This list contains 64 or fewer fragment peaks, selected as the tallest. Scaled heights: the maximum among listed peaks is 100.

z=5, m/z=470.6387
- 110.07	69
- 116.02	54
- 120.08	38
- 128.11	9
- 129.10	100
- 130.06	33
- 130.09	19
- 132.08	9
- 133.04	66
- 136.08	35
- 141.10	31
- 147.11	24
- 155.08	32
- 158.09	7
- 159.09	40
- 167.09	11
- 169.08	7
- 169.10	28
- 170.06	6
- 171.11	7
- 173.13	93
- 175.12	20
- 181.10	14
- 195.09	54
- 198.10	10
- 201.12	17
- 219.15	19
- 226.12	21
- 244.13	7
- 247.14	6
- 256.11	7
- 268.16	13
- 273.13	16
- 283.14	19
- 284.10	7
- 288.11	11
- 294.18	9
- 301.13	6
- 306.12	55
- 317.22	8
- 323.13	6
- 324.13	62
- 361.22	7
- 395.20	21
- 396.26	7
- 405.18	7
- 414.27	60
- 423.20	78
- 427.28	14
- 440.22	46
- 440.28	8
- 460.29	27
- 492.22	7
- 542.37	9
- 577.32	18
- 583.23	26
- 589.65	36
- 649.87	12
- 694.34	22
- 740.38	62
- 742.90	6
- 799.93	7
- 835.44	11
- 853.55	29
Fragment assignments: y1 +K 147.11, y3 +GI 317.22, y4 +P 414.27, y5 +K 542.37, y8 +PTI 853.55, y8^2 427.28, y12^2 649.87, y13^2 +W 742.90, y14^2 +N 799.93, y15^2 +A 835.44, y16^3 +P 589.65, b2 +HG 195.09, b3 +E 324.13, b4 +V 423.20, b5 +C[Carbamidomethyl] 583.23, y1-H2O 129.10, y1-NH3 130.09, y4-H2O 396.26, b3-H2O 306.12, b4-H2O 405.18, a2 167.09, a4 395.20, internal PGI 268.16, internal PAN 283.14, internal KPTI 440.28, imm. H 110.07, imm. C(cam) 133.04, imm. W 159.09
Match: HGEVC[Carbamidomethyl]PANWSDDKPTIKPGIK
Match confidence: very high, 99%
Alternatives: -
Modified residues: carbamidomethylation on C5
Chemical formula: C103H161N29O32S
Monoisotopic mass: 2348.1583 Da
Error: -0.5 ppm
Backbone bonds with an ion: 13 of 20
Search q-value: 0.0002
Precursor neutral mass: 2348.157 Da
Order taken from the database: H1-G2, S10-K13, P14-I16, G19-I20

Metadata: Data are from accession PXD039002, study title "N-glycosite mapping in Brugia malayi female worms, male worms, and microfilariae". The sample comes from Brugia malayi. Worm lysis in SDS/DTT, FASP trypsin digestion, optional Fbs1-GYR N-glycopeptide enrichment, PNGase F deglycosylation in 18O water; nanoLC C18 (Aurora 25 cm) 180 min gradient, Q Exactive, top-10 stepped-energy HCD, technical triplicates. Sample details: material: microfilariae; time: microfilariae; treatment: PNGase F deglycosylation in 18O water; extract: total tryptic peptides (no enrichment). Protease used: trypsin. Run on Q Exactive, fragmented with HCD.